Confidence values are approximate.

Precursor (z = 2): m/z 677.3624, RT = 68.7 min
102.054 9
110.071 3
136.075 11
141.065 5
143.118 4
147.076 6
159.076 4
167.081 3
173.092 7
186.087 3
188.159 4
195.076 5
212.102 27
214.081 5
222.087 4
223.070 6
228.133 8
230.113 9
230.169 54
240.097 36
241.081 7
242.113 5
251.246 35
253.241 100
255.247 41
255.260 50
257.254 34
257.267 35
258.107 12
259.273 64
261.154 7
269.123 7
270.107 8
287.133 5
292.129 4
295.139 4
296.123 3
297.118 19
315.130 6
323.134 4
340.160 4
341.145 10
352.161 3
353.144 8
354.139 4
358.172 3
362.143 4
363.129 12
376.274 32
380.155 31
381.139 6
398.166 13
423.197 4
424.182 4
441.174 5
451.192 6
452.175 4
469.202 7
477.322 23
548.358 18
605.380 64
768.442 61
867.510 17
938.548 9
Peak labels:
376.274,y1+ +K[TMT6plex]
477.322,y2+ +T
548.358,y3+ +A
605.380,y4+ +G
768.442,y5+ +Y
867.510,y6+ +V
938.548,y7+ +A
258.107,b2+ +EQ
315.130,b3+ +G
240.097,b2-H2O+
241.081,b2-NH3+
297.118,b3-H2O+
398.166,b4-H2O+
469.202,b5-H2O+
102.054,a1+
230.113,a2+
287.133,a3+
292.129,internal-YGA
358.172,internal-QGTA
136.075,immonium Y
230.169,cleaved tag
Leading candidate: EQGTAVYGATK[TMT6plex] 0.99
Elemental formula: C56[13C]4H97N14[15N]O20
Theoretical neutral mass: 1352.7139 Da
Mass error: -2.7 ppm
Cleavages seen: 9 of 10
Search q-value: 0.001
Protein's organism: Mytilus galloprovincialis
Precursor neutral mass: 1352.710 Da
Order not shown by the fragments: E1-Q2

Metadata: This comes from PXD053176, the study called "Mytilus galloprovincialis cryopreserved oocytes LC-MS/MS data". This one is from Mytilus galloprovincialis. Recorded for this sample: material: oocytes; multiplexed conditions: seawater control, DMSO 1.5 M, ethylene glycol 1.5 M, each cryoprotectant with flash freezing or monitored slow freezing; fraction: 1. Enzyme used for proteolysis: trypsin. Run on LTQ Orbitrap Elite.